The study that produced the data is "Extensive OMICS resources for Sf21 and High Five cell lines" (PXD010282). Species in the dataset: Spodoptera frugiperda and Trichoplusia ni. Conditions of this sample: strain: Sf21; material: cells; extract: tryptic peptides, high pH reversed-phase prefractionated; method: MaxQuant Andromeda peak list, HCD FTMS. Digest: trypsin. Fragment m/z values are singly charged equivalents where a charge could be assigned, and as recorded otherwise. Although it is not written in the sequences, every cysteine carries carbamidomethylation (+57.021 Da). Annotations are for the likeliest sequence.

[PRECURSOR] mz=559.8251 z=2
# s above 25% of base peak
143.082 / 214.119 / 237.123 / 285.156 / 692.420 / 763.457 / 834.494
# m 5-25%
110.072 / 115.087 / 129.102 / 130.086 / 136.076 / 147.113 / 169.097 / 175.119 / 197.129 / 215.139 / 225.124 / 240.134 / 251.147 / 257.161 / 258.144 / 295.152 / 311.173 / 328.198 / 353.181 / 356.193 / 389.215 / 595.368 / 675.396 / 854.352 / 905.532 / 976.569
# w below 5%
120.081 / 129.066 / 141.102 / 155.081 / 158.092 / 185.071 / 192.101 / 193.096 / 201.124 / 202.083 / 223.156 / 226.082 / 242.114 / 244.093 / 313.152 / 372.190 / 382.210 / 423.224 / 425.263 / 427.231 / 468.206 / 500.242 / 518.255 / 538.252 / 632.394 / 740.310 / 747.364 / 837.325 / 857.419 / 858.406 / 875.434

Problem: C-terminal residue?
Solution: That is arginine (R).

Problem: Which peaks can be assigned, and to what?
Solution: 175.119 is y1, 425.263 is y3, 595.368 is y5, 692.420 is y6, 763.457 is y7, 834.494 is y8, 905.532 is y9, 976.569 is y10, 143.082 is b2, 214.119 is b3, 285.156 is b4, 356.193 is b5, 427.231 is b6, 158.092 is y1-NH3, 295.152 is y2-NH3, 675.396 is y6-NH3, 115.087 is a2, 257.161 is a4, 328.198 is a5, 141.102 is int. AP-CO, 155.081 is int. PG, 169.097 is int. AP, 240.134 is int. AAP, 311.173 is int. AAAP, 110.072 is imm(H)

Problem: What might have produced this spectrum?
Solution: AAAAAAPGLLHR (0.99)

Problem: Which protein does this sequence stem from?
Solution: Conserved oligomeric Golgi complex subunit 4 (LOC118273650, A0A9R0DB13, Spodoptera frugiperda), residues 256 to 267 (other genes whose proteins hold it: 1).